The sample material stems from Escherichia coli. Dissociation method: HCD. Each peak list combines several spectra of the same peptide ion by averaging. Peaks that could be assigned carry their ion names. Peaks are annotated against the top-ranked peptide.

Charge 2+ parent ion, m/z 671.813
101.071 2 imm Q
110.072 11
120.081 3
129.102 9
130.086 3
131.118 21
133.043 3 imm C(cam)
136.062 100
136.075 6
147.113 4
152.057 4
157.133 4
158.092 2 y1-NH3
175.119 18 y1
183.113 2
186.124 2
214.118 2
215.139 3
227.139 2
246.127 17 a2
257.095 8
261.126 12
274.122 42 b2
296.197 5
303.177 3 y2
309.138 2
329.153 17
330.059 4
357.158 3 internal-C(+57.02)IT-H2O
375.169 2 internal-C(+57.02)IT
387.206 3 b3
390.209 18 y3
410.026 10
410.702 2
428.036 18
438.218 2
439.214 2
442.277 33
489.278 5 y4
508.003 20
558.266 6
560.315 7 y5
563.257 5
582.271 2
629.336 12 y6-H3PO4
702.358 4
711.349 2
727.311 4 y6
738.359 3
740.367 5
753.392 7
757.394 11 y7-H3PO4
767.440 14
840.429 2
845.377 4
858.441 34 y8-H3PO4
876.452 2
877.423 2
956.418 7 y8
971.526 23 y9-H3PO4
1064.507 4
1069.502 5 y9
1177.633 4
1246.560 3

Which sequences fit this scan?
LC(+57.02)ITQS(+79.97)AVSQR [confident]

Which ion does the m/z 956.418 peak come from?
m/z: 956.418 | Ion: y8 | Description: the last 8 residues (TQSAVSQR), charge 1+